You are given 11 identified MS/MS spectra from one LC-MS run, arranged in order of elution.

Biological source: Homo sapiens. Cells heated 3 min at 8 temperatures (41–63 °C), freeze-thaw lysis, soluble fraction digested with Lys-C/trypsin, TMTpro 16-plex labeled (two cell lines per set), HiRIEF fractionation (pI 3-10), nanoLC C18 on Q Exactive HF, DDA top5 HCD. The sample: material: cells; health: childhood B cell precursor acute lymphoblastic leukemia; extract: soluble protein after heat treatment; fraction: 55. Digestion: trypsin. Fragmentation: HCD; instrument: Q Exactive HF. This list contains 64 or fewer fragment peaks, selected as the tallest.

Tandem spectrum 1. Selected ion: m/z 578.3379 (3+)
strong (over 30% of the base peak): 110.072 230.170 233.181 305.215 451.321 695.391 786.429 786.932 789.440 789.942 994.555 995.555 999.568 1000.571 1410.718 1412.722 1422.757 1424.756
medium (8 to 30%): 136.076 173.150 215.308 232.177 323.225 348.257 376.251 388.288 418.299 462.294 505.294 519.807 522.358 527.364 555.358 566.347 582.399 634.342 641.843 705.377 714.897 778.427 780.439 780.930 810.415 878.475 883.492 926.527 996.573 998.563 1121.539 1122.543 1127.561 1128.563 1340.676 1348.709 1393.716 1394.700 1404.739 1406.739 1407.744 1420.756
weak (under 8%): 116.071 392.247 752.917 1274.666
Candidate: (tmtpro)-K(tmtpro)GEDEDK(tmtpro) - good, 90%
Modified residues: a TMTpro tag on the N-terminus, a TMTpro tag on K1 and a TMTpro tag on K7
Elemental formula: C56[13C]21H128N12[15N]6O25
Share of listed intensity explained: 15%
Backbone bonds with an ion: 4 of 6
Organism: Homo sapiens
Order not shown by the fragments: K1-E3
Peak labels: 305.22: cleaved tag, 451.32: y1, 462.29: b3²⁺, 519.81: b4²⁺, 566.35: y2, 641.84: b6²⁺, 695.39: y3, 810.42: y4

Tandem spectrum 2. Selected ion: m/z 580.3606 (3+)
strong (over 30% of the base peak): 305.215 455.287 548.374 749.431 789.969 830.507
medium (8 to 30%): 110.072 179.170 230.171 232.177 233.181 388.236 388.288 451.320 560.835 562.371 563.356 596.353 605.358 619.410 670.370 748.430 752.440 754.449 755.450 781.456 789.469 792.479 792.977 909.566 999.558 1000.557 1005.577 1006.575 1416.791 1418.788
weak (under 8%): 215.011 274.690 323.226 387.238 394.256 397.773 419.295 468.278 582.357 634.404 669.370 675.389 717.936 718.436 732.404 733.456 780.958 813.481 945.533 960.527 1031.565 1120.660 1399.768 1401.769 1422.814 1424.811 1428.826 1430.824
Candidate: (tmtpro)-GK(tmtpro)DPNAPK(tmtpro) - firm, 99%
Modified residues: a TMTpro tag on the N-terminus, a TMTpro tag on K2 and a TMTpro tag on K8
Elemental formula: C59[13C]21H134N14[15N]6O21
Share of listed intensity explained: 44%
Backbone bonds with an ion: 6 of 7
Organism: Homo sapiens
Order not shown by the fragments: G1-K2
Peak labels: 274.69: y2²⁺, 305.22: cleaved tag, 397.77: b2²⁺, 451.32: y1, 455.29: b3²⁺, 548.37: y2, 560.84: b5²⁺, 596.35: b6²⁺, 619.41: y3, 733.46: y4, 813.48: y5-NH3, 830.51: y5, 909.57: b3, 945.53: y6, 1120.66: b5

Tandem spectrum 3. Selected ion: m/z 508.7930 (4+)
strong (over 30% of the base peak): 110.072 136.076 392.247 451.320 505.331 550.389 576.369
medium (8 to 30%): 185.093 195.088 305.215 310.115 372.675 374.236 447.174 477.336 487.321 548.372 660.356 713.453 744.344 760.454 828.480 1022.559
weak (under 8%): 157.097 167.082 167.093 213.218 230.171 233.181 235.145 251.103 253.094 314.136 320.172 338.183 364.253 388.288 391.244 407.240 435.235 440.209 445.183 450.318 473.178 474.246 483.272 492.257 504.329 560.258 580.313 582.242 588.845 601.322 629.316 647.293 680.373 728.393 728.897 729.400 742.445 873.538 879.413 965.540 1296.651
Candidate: (tmtpro)-SLAPSIHGHDYVK(tmtpro) - firm, 99%
Modified residues: a TMTpro tag on the N-terminus and a TMTpro tag on K13
Elemental formula: C80[13C]14H148N20[15N]4O25
Share of listed intensity explained: 84%
Backbone bonds with an ion: 12 of 12
Organism: Homo sapiens
Order not shown by the fragments: none
Peak labels: 110.07: imm(H), 136.08: imm(Y), 157.10: int(PS-CO), 167.08: int(PS-H2O), 167.09: int(HG-CO), 185.09: int(PS), 195.09: int(HG), 253.09: int(HD), 305.22: cleaved tag, 310.12: int(GHD), 320.17: int(SIH-H2O), 338.18: int(SIH), 364.25: a1, 392.25: b1, 435.24: int(PSIH), 447.17: int(HGHD), 451.32: y1, 473.18: int(GHDY), 477.34: a2, 483.27: y5²⁺, 487.32: b2-H2O, 492.26: int(PSIHG), 505.33: b2, 548.37: a3, 550.39: y2, 576.37: b3, 580.31: y7²⁺, 629.32: int(PSIHGH), 660.36: b10²⁺, 680.37: y9²⁺, 713.45: y3, 728.90: y10²⁺, 729.40: y10²⁺ 13C, 742.45: b5-H2O, 760.45: b5, 828.48: y4, 873.54: b6, 965.54: y5, 1022.56: y6

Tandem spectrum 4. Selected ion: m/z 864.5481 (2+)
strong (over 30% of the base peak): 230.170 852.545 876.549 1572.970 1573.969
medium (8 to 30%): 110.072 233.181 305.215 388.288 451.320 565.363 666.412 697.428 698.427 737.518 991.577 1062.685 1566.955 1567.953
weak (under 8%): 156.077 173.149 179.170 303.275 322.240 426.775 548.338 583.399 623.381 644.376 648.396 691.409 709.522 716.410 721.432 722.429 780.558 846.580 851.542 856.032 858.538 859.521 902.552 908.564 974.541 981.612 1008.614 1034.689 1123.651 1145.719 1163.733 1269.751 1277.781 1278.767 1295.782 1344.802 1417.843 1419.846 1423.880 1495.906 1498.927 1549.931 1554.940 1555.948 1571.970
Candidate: (tmtpro)-K(tmtpro)DPLTNK(tmtpro) - firm, 99%
Modified residues: a TMTpro tag on the N-terminus, a TMTpro tag on K1 and a TMTpro tag on K7
Elemental formula: C59[13C]21H137N13[15N]6O21
Share of listed intensity explained: 50%
Backbone bonds with an ion: 5 of 6
Organism: Homo sapiens
Order not shown by the fragments: P3-L4
Peak labels: 305.22: cleaved tag, 451.32: y1, 548.34: y2-NH3, 565.36: y2, 648.40: y3-H2O, 666.41: y3, 709.52: a1, 737.52: b1, 852.55: b2, 856.03: prec-NH3²⁺, 858.54: y5-H2O, 859.52: y5-NH3, 876.55: y5, 974.54: y6-NH3, 991.58: y6, 1034.69: a4, 1062.69: b4, 1145.72: b5-H2O, 1163.73: b5, 1277.78: b6

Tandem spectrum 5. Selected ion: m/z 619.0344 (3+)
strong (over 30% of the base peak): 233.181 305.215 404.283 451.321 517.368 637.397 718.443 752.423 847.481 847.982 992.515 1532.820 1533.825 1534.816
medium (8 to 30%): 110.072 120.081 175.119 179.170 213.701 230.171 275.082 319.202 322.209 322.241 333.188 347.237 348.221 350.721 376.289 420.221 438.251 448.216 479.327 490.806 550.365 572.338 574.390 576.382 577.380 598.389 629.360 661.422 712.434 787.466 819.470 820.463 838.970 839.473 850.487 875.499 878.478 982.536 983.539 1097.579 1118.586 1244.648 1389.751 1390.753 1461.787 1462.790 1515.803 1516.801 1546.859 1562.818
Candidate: (tmtpro)-K(tmtpro)NEYNFK(tmtpro) - good, 90%
Modified residues: a TMTpro tag on the N-terminus, a TMTpro tag on K1 and a TMTpro tag on K7
Elemental formula: C67[13C]21H138N14[15N]6O22
Share of listed intensity explained: 15%
Backbone bonds with an ion: 5 of 6
Organism: Homo sapiens
Order not shown by the fragments: N2-E3
Peak labels: 120.08: imm(F), 305.22: cleaved tag, 438.25: y4²⁺, 451.32: y1, 490.81: b3²⁺, 572.34: b4²⁺, 598.39: y2, 629.36: b5²⁺, 712.43: y3, 875.50: y4, 1118.59: y6

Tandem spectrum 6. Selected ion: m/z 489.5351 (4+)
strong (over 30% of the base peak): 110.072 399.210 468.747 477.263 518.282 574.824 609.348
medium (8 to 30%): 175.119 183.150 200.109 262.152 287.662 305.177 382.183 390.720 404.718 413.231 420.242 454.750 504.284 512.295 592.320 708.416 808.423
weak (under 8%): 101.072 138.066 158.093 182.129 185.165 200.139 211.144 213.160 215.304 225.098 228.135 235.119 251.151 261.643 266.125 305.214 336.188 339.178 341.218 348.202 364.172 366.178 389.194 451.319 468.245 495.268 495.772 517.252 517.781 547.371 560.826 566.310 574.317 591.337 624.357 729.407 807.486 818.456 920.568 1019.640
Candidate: (tmtpro)-DGPPHQVLVVPLHSR - firm, 99%
Modified residues: a TMTpro tag on the N-terminus
Elemental formula: C82[13C]7H144N24[15N]2O23
Share of listed intensity explained: 86%
Backbone bonds with an ion: 13 of 14
Organism: Homo sapiens
Order not shown by the fragments: P4-H5
Peak labels: 101.07: imm(Q), 110.07: imm(H), 158.09: y1-NH3, 175.12: y1, 183.15: int(PL-CO), 185.17: int(VL-CO), 200.11: y3²⁺, 200.14: int(QV-CO), 211.14: int(PL), 213.16: int(VL), 225.10: int(HS), 228.14: int(QV), 235.12: int(PH), 251.15: int(LH), 262.15: y2, 266.13: int(HQ), 305.18: y5²⁺, 305.21: cleaved tag, 341.22: int(QVL), 348.20: int(PLH), 382.18: y3-NH3, 389.19: int(GPPH), 399.21: y3, 404.72: b5²⁺, 420.24: b1, 468.75: b6²⁺, 477.26: b2, 495.27: y4-NH3, 512.30: y4, 518.28: b7²⁺, 566.31: b8-NH3²⁺, 574.32: b3, 574.82: b8²⁺, 591.34: y5-H2O, 592.32: y5-NH3, 609.35: y5, 624.36: b9²⁺, 708.42: y6, 807.49: y7, 808.42: b5, 920.57: y8, 1019.64: y9

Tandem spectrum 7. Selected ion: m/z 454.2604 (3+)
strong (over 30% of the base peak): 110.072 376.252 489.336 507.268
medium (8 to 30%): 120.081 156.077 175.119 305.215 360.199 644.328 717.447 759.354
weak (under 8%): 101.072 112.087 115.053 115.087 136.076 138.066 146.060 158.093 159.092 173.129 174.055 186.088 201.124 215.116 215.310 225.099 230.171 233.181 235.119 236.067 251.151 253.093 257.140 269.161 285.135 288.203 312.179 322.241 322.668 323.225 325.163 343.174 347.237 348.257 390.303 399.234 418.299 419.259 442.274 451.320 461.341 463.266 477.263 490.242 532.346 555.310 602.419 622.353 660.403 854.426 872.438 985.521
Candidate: (tmtpro)-AIIDHFGQR - firm, 99%
Modified residues: a TMTpro tag on the N-terminus
Elemental formula: C55[13C]7H98N16[15N]2O16
Share of listed intensity explained: 76%
Backbone bonds with an ion: 7 of 8
Organism: Homo sapiens
Order not shown by the fragments: G7-Q8
Peak labels: 101.07: imm(Q), 110.07: imm(H), 112.09: imm(R-NH3), 120.08: imm(F), 158.09: y1-NH3, 175.12: y1, 186.09: int(GQ), 225.10: int(DH-CO), 253.09: int(DH), 257.14: int(HF-CO), 285.14: int(HF), 305.22: cleaved tag, 322.67: y5²⁺, 343.17: y3-NH3, 348.26: a1, 360.20: y3, 376.25: b1, 461.34: a2, 489.34: b2, 490.24: y4-NH3, 507.27: y4, 602.42: b3, 644.33: y5, 717.45: b4, 759.35: y6, 854.43: y7-H2O, 872.44: y7, 985.52: y8

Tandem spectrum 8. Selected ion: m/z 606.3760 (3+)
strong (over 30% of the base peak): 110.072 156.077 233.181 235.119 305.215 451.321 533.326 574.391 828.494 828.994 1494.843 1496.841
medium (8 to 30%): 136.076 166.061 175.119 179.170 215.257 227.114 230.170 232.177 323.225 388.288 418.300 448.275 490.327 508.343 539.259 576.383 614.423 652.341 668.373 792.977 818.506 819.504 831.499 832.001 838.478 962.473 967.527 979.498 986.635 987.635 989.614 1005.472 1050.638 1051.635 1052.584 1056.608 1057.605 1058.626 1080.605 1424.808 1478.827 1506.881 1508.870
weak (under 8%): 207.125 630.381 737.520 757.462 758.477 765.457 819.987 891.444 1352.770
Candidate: (tmtpro)-K(tmtpro)LEGLC(cam)GK(tmtpro) - good, 90%
Modified residues: a TMTpro tag on the N-terminus, a TMTpro tag on K1, carbamidomethylation on C6 and a TMTpro tag on K8
Elemental formula: C62[13C]21H144N14[15N]6O21S
Share of listed intensity explained: 13%
Backbone bonds with an ion: 6 of 7
Organism: Homo sapiens
Order not shown by the fragments: G4-L5
Peak labels: 305.22: cleaved tag, 451.32: y1, 490.33: b3²⁺, 508.34: y2, 668.37: y3, 737.52: b1, 838.48: y5, 967.53: y6, 1080.61: y7

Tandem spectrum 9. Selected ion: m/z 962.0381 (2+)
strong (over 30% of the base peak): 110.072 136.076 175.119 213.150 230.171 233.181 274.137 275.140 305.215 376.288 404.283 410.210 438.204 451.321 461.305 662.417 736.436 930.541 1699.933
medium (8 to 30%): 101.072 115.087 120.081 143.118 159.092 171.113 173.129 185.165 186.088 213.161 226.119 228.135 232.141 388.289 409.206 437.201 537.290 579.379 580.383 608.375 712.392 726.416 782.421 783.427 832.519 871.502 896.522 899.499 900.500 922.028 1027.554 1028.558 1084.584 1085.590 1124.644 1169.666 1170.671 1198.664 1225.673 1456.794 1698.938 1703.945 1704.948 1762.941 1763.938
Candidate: (tmtpro)-VGFQYQGIM(ox)QK(tmtpro) - firm, 99%
Modified residues: a TMTpro tag on the N-terminus, oxidation on M9 and a TMTpro tag on K11
Elemental formula: C75[13C]14H141N17[15N]4O23S
Share of listed intensity explained: 41%
Backbone bonds with an ion: 10 of 10
Organism: Homo sapiens
Order not shown by the fragments: none
Peak labels: 101.07: imm(Q), 120.08: imm(F), 136.08: imm(Y), 305.22: cleaved tag, 376.29: a1, 404.28: b1, 451.32: y1, 461.31: b2, 579.38: y2, 580.38: a3, 608.38: b3, 662.42: y3-CH4SO, 726.42: y3, 736.44: b4, 832.52: y5-CH4SO, 871.50: a5, 896.52: y5, 899.50: b5, 1027.55: b6, 1084.58: b7, 1085.59: b7 13C

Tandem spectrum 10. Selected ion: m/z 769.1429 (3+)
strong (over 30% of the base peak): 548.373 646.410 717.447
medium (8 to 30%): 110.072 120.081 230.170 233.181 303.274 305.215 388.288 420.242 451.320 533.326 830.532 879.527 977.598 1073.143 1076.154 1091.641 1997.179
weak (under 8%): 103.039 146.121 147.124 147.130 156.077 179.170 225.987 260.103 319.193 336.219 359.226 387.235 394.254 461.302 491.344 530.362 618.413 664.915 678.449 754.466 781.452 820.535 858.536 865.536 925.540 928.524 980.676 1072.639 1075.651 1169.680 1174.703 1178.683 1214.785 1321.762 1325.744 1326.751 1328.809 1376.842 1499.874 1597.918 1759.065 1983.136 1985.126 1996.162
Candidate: (tmtpro)-DLLALFNSFK(tmtpro)PK(tmtpro) - firm, 99%
Modified residues: a TMTpro tag on the N-terminus, a TMTpro tag on K10 and a TMTpro tag on K12
Elemental formula: C91[13C]21H180N18[15N]6O26
Share of listed intensity explained: 59%
Backbone bonds with an ion: 11 of 11
Organism: Homo sapiens
Order not shown by the fragments: none
Peak labels: 120.08: imm(F), 305.22: cleaved tag, 420.24: b1, 451.32: y1, 530.36: y2-H2O, 533.33: b2, 548.37: y2, 618.41: a3, 646.41: b3, 664.92: y6²⁺, 717.45: b4, 781.45: int(NSFK(tmtpro)), 830.53: b5, 879.53: b10²⁺, 977.60: b6, 980.68: y3, 1091.64: b7, 1178.68: b8, 1214.79: y5, 1325.74: b9, 1326.75: b9 13C, 1328.81: y6

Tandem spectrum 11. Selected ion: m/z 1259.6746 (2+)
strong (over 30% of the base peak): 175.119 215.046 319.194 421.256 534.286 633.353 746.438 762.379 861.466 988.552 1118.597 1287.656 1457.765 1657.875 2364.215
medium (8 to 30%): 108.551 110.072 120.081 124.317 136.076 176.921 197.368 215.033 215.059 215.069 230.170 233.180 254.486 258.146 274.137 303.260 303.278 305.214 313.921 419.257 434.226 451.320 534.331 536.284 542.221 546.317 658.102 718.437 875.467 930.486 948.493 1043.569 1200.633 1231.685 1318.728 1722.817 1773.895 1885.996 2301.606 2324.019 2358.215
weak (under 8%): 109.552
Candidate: (tmtpro)-NDVLDSLGISPDLLPEDFVR - firm, 99%
Modified residues: a TMTpro tag on the N-terminus
Elemental formula: C106[13C]7H181N25[15N]2O37
Share of listed intensity explained: 65%
Backbone bonds with an ion: 16 of 19
Organism: Homo sapiens
Order not shown by the fragments: P11-D12, P15-E16, F18-V19
Peak labels: 120.08: imm(F), 175.12: y1, 258.15: int(SLG), 305.21: cleaved tag, 419.26: b1, 421.26: y3, 534.29: b2, 536.28: y4, 633.35: b3, 746.44: b4, 762.38: y6, 861.47: b5, 875.47: y7, 930.49: b6-H2O, 948.49: b6, 988.55: y8, 1043.57: b7-H2O, 1118.60: b8, 1200.63: y10, 1231.69: b9, 1287.66: y11, 1318.73: b10, 1457.77: y13, 1657.88: y15, 1886.00: y17